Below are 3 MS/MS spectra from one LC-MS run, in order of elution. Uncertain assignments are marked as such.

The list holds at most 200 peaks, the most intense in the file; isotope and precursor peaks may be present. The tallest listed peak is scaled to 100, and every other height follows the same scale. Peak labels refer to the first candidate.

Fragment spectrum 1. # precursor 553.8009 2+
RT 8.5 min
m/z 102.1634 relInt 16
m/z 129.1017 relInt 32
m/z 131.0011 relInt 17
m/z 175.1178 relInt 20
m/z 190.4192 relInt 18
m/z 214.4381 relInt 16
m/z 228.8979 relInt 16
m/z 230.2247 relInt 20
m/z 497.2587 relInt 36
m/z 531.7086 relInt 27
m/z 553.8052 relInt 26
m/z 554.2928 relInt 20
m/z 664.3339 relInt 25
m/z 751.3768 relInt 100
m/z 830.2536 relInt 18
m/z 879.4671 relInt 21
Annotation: 751.38 y7; 497.26 y9^2; 664.33 y6; 879.47 y8; 175.12 y1
Peptide matches:
1. INKSGAVFDR 98%

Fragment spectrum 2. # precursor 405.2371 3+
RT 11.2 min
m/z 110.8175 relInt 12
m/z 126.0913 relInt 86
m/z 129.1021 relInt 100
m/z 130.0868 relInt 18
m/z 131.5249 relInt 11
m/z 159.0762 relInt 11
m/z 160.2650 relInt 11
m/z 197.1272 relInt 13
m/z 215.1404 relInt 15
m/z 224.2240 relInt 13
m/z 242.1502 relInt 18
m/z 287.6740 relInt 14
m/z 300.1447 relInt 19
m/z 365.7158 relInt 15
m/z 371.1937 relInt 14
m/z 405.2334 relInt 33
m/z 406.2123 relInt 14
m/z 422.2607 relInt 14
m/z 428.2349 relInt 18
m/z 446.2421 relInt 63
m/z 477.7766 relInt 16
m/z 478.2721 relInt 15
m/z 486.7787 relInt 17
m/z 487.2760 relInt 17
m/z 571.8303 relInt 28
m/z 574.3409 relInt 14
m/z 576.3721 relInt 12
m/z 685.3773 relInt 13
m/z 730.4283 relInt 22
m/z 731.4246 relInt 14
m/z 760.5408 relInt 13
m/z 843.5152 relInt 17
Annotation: none made
Peptide matches: no confident match

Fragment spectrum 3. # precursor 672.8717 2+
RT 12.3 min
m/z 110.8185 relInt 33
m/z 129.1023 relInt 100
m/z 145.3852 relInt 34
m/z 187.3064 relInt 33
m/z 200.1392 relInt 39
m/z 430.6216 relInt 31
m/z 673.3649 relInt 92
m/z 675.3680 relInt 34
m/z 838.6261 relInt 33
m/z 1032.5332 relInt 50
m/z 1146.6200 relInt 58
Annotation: 129.10 y1-H2O; 1032.53 y10; 200.14 b2; 675.37 y7
Peptide matches:
1. AKIEEVGGSVEVK 90%

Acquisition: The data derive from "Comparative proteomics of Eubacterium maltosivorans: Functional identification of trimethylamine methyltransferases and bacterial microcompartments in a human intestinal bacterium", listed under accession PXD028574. Taxon: Eubacterium maltosivorans. Eubacterium maltosivorans, a human gut bacterium, was grown on different quaternary amines (carnitine, choline, betaine) and a further condition to identify proteins such as trimethylamine methyltransferases and bacterial microcompartment proteins involved in their degradation. Each condition was done in two biological replicates and analysed by shotgun proteomics. Sample conditions: material: cells; medium: basal medium with 2.5 g/L peptone and 2.5 g/L yeast extract; treatment: betaine; dose: 20 mM; time: late exponential phase. The proteins underwent trypsin digestion. The instrument was Orbitrap Exploris 480, and the fragmentation method was HCD.